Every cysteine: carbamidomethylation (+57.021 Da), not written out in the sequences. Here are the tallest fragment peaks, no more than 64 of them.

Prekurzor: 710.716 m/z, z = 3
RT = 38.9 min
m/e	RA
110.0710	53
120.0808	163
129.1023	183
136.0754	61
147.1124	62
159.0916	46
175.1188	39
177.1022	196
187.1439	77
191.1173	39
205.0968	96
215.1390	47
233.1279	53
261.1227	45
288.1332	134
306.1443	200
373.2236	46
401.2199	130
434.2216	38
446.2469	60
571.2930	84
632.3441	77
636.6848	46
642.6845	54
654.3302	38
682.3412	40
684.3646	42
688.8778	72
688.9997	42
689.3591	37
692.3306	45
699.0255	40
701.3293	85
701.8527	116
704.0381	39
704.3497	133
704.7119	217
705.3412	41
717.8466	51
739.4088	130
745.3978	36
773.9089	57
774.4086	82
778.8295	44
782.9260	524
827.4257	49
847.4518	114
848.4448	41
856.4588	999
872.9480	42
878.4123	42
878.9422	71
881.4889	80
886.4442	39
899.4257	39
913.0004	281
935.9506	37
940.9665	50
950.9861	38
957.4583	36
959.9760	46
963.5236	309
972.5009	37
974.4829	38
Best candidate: GFTLFSTLTNHKVIHTGEK, confident, 99%
PTMs: none
Molecular formula: C97H152N26O28
Calculated mass: 2129.1269 Da
Matched intensity: 68%
Cleavages seen: 10 of 18
Precursor neutral mass: 2129.126 Da
Peaks accounted for: 110.0710 = imm(H), 120.0808 = imm(F), 129.1023 = y(1)-H2O, 147.1124 = y(1), 177.1022 = a(2), 187.1439 = internal TL-CO, 205.0968 = b(2), 215.1390 = internal TL, 288.1332 = b(3)-H2O, 306.1443 = b(3), 401.2199 = b(4)-H2O, 434.2216 = y(4), 632.3441 = y(11)^2, 642.6845 = y(17)^3, 684.3646 = y(6), 688.8778 = y(12)^2, 704.7119 = precursor-H2O^3, 739.4088 = y(13)^2, 774.4086 = y(14)-NH3^2, 782.9260 = y(14)^2, 847.4518 = y(15)-H2O^2, 856.4588 = y(15)^2, 913.0004 = y(16)^2, 963.5236 = y(17)^2

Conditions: Experimental condition: run type: standard. Note that fragmentation was by HCD. Source: synthetic peptides.